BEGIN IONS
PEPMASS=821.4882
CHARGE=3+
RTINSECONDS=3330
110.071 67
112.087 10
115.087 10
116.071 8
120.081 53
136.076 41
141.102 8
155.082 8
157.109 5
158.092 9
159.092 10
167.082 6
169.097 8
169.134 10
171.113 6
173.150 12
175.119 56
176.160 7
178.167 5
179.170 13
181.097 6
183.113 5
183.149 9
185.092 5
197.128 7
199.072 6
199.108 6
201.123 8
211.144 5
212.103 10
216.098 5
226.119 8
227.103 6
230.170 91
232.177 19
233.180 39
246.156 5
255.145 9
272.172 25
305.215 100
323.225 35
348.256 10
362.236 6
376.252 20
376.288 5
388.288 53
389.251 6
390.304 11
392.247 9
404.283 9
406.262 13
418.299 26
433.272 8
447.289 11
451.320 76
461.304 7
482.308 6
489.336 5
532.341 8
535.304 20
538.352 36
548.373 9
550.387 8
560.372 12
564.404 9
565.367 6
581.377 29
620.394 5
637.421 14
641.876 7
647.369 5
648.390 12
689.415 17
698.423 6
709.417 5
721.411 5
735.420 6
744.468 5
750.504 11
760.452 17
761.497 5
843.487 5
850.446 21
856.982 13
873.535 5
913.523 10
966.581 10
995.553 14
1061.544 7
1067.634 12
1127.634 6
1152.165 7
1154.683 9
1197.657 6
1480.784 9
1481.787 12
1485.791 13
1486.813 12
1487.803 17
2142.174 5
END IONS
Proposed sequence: [TMTpro]-TEISDK[TMTpro]ITSELVSK[TMTpro] (0.99)
Matched intensity: 26%
Backbone bonds with an ion: 12 of 13
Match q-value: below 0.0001
Fragment ions: whole tag = 305.215, b1 = 406.262, y1 = 451.320, b2 = 535.304, y2 = 538.352, a3 = 620.394, y3 = 637.421, b6^2+ = 641.876, b3 = 648.390, b7-H2O^2+ = 689.415, b7^2+ = 698.423, b4 = 735.420, y4 = 750.504, b5 = 850.446, b10^2+ = 856.982, b11^2+ = 913.523, y6 = 966.581, y7 = 1067.634

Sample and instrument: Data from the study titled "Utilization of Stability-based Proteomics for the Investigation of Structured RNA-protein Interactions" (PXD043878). Sample species: Homo sapiens. Sample conditions: strain: LNCaP; material: nuclear lysate. Digested with trypsin. The mass spectrometer used was Orbitrap Exploris 480, with HCD as the fragmentation method.